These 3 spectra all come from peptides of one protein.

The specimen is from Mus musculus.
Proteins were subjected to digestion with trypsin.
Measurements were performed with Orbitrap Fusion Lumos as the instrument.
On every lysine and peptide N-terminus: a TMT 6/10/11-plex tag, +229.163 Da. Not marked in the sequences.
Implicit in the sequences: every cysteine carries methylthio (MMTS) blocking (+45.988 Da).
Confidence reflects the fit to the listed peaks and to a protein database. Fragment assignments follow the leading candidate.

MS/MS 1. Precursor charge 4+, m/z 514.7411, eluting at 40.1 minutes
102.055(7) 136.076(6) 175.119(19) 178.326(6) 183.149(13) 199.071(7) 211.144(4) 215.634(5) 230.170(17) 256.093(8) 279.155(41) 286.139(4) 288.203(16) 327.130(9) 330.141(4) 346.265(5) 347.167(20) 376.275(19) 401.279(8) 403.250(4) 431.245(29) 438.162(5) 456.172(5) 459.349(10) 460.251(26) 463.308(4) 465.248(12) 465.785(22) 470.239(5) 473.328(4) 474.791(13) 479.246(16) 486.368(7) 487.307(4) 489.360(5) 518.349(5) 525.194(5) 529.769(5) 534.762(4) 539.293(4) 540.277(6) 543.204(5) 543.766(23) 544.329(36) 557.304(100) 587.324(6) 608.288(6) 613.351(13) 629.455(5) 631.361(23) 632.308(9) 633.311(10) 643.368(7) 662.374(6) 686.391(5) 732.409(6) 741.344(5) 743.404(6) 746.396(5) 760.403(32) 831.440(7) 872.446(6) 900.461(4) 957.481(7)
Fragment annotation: [(557.304, "y5"), (279.155, "y5^2"), (544.329, "b4"), (760.403, "b6"), (431.245, "b3"), (460.251, "y4"), (631.361, "b5"), (347.167, "y3"), (175.119, "y1"), (230.170, "intact tag"), (613.351, "b5-H2O"), (183.149, "int. PL-CO"), (831.440, "b7"), (102.055, "immonium E"), (957.481, "b9-H3PO4"), (743.404, "y7"), (540.277, "y5-NH3"), (872.446, "y8"), (732.409, "a6"), (403.250, "a3"), (900.461, "b8-H3PO4"), (539.293, "y5-H2O"), (330.141, "y3-NH3"), (286.139, "int. LGD"), (211.144, "int. PL")]
Peptide call: GGSISEAS[Phospho]GEESVPLGDR
ID confidence: 0.99
Alternative assignments: none

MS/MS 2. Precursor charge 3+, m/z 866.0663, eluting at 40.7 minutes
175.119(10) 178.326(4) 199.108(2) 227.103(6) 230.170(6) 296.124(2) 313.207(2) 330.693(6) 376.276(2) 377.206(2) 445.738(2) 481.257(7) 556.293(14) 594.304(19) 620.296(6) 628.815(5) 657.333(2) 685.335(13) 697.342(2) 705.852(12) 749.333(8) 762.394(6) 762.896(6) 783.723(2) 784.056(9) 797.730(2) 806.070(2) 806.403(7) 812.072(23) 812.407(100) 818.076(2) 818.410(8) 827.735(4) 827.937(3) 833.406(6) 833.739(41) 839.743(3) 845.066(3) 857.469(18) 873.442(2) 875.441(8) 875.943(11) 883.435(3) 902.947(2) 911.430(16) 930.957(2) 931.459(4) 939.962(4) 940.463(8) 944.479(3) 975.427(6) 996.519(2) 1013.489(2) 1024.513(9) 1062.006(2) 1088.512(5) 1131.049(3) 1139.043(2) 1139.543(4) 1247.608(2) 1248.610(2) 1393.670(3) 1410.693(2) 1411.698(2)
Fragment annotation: [(594.304, "y10^2"), (911.430, "b6-CH4SO"), (556.293, "b3-CH4SO"), (685.335, "b4-CH4SO"), (705.852, "y13-H3PO4^2"), (875.943, "y16-H3PO4^2 13C"), (175.119, "y1"), (1024.513, "b7-CH4SO"), (940.463, "y17-H3PO4^2 13C"), (749.333, "b4"), (875.441, "y16-H3PO4^2"), (481.257, "y8^2"), (975.427, "b6"), (833.406, "p-H3PO4^3"), (762.896, "y14-H3PO4^2 13C"), (230.170, "intact tag"), (330.693, "y5^2"), (762.394, "y14-H3PO4^2"), (620.296, "b3"), (628.815, "y11-H3PO4^2"), (1088.512, "b7"), (939.962, "y17-H3PO4^2"), (944.479, "y8-NH3"), (1410.693, "y13-H3PO4"), (1411.698, "y13-H3PO4 13C"), (445.738, "y7^2"), (377.206, "b1"), (873.442, "y7-NH3")]
Peptide call: M[Oxidation]QDEPELPGS[Phospho]PEATETRVER
ID confidence: 0.99
Alternative assignments: none

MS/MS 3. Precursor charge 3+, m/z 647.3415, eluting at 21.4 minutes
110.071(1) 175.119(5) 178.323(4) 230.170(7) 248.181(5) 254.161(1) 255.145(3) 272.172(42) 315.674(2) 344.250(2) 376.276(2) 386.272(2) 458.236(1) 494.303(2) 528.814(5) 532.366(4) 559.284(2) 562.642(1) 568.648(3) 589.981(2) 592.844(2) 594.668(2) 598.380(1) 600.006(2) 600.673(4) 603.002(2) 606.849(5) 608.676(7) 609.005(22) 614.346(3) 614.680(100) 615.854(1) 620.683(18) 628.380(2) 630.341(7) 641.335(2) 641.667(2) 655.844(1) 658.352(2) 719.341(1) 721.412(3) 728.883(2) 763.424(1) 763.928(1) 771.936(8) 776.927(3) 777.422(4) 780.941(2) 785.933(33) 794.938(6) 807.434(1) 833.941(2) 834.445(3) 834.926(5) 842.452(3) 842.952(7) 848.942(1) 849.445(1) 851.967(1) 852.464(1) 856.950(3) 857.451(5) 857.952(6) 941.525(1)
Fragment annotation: [(614.680, "p-H3PO4^3"), (272.172, "y2"), (785.933, "b10-H3PO4^2"), (630.341, "b3"), (230.170, "intact tag"), (175.119, "y1"), (606.849, "y9-H3PO4^2"), (528.814, "b5-H3PO4^2"), (834.926, "b10^2"), (721.412, "b9-H3PO4^2"), (255.145, "y2-NH3"), (592.844, "b6-H3PO4^2"), (641.667, "p-NH3^3"), (728.883, "y11-H3PO4^2"), (386.272, "b1"), (494.303, "b4^2"), (315.674, "b3^2"), (641.335, "p-H2O^3"), (559.284, "y5"), (658.352, "y6"), (458.236, "y4"), (655.844, "y9^2"), (254.161, "y2-H2O")]
Peptide call: REDKS[Phospho]QVTGEPR
ID confidence: 0.99
Alternative assignments: none

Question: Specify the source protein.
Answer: Junctional sarcoplasmic reticulum protein 1 (Jsrp1, Q3MI48).

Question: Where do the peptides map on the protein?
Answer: MQDEPELPGSPEATETRVER (201-220), GGSISEASGEESVPLGDR (221-238), REDKSQVTGEPR (267-278).

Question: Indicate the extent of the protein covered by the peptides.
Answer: The sequence coverage is 50 of 332 residues, equal to 15%.